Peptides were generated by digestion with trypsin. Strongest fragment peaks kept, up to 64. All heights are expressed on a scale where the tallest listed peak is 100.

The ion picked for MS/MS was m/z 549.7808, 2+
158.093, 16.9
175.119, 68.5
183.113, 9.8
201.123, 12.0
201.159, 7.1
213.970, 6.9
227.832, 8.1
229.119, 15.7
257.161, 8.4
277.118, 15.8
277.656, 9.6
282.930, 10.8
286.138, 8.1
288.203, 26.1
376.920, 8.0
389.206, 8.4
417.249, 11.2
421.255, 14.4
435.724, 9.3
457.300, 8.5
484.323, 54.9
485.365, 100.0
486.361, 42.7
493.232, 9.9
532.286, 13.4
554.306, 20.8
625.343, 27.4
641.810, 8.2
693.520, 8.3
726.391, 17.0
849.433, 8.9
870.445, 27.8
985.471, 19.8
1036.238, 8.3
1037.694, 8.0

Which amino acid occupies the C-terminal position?
The residue is arginine (R).

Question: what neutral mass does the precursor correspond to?
From (m/z − 1.00728) × 2 we get 1097.547 Da.

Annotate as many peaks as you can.
- 175.119: y(1) +R
- 288.203: y(2) +I
- 417.249: y(3) +E
- 554.306: y(4) +H
- 625.343: y(5) +A
- 726.391: y(6) +T
- 870.445: y(8) +GS
- 435.724: y(8)++
- 985.471: y(9) +D
- 229.119: b(2) +LD
- 286.138: b(3) +G
- 158.093: y(1)-NH3
- 201.123: a(2)

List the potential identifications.
LDGSTAHEIR
Confidence: 99%
Other candidates: none